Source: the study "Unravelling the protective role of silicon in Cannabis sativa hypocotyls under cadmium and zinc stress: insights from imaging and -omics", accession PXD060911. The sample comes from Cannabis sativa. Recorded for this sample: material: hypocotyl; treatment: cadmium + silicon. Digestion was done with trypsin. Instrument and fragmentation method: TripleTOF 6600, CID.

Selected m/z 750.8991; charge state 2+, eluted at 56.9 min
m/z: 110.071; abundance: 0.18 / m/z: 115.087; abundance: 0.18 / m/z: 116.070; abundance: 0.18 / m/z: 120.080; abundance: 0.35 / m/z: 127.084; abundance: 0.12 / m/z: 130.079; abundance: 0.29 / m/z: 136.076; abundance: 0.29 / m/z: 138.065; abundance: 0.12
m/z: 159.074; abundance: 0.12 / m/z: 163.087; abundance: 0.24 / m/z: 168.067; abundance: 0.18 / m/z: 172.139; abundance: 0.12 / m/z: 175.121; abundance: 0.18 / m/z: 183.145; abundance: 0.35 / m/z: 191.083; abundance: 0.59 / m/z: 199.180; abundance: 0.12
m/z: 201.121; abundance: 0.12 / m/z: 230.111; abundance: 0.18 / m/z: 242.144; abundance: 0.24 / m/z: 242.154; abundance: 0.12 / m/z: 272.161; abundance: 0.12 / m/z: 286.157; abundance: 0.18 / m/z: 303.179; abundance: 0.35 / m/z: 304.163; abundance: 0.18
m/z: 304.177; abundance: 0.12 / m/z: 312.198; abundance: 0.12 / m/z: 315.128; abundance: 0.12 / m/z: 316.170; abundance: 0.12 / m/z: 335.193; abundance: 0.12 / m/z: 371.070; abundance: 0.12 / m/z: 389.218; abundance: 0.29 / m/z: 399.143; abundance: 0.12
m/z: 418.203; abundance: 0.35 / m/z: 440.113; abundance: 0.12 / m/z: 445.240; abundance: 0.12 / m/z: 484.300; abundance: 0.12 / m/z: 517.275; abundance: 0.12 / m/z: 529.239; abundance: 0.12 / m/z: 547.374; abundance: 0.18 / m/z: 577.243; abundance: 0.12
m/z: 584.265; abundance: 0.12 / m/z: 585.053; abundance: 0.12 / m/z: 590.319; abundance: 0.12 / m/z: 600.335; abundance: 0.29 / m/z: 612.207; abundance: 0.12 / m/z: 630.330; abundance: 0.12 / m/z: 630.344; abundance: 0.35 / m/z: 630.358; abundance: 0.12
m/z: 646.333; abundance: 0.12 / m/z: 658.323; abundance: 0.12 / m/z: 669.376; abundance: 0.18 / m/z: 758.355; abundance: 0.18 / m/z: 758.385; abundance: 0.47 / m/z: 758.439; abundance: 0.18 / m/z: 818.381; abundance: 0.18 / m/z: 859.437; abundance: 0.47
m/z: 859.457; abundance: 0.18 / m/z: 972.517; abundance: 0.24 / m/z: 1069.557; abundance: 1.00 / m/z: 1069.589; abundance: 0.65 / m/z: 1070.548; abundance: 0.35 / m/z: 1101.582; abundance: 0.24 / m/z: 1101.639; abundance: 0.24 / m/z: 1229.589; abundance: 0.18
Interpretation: SALQEITQLVDQR 90%
Theoretical neutral mass: 1499.7944 Da | Precursor error: -7.1 ppm | Intensity explained: 13% | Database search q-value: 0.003 | Neutral mass: 1499.784 Da | Order not shown by the fragments: S1-A2, E5-I6, T7-Q8
Matched peaks: y1 = 175.121 | y2 = 303.179 | y3 = 418.203 | y4 = 517.275 | y5 = 630.358 | y7 = 859.457 | y9 = 1101.582 | b2 = 159.074 | b3 = 272.161